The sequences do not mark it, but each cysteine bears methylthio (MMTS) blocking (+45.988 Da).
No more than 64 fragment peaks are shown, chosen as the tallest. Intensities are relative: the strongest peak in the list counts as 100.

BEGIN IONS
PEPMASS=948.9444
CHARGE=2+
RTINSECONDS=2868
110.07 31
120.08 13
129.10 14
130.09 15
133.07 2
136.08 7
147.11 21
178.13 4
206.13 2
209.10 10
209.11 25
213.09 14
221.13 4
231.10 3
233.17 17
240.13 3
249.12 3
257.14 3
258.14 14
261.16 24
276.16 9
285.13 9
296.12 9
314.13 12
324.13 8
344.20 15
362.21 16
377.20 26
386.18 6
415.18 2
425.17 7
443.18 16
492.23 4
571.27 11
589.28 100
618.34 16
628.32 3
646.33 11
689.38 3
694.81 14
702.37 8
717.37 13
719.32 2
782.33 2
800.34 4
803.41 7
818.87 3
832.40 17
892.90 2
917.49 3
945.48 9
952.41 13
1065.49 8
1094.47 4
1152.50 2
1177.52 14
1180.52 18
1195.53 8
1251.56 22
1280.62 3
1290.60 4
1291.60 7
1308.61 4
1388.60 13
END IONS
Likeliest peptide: LFTFHADICTLPDTEK (99%)
PTMs: only the fixed ones
Theoretical neutral mass: 1895.8798 Da
Precursor mass error: -2.9 ppm
Bonds covered: 14 of 15
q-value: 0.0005
Protein match: Albumin (ALB, P02769)
Residues: 529-544
Protein's organism: Bos taurus
Neutral mass: 1895.874 Da
Assigned peaks:
imm H 110.07
imm F 120.08
y1-H2O 129.10
y1-NH3 130.09
y1 147.11
int. HA 209.10
int. PD 213.09
int. FT-CO 221.13
int. TE 231.10
a2 233.17
int. FT 249.12
int. FH-CO 257.14
y2-H2O 258.14
b2 261.16
y2 276.16
int. FH 285.13
int. PDT-H2O 296.12
int. PDT 314.13
int. HAD 324.13
b3-H2O 344.20
b3 362.21
y3 377.20
int. TFH 386.18
int. PDTE 443.18
y4 492.23
y5-H2O 571.27
y5 589.28
a5 618.34
b5-H2O 628.32
b5 646.33
a6 689.38
y12²⁺ 694.81
y6 702.37
b6 717.37
y7 803.41
y14²⁺ 818.87
b7 832.40
a8 917.49
b8 945.48
y8 952.41
y9 1065.49
b9 1094.47
b10-H2O 1177.52
y10 1180.52
b10 1195.53
y11 1251.56
a11 1280.62
b11-H2O 1290.60
b11 1308.61
y12 1388.60

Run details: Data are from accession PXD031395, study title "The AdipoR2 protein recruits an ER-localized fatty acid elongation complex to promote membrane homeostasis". Organisms in this study: Caenorhabditis elegans and Homo sapiens. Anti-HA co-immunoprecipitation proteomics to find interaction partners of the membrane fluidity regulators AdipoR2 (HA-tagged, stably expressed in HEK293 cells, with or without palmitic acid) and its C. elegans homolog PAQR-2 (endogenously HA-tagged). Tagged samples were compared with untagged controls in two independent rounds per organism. The sample: strain: HEK293; material: cells; genotype: HA::AdipoR2 stable expression; extract: anti-HA immunoprecipitate; method: Q Exactive HF, HCD. Proteolysis was carried out with trypsin. Which fragmentation method? HCD.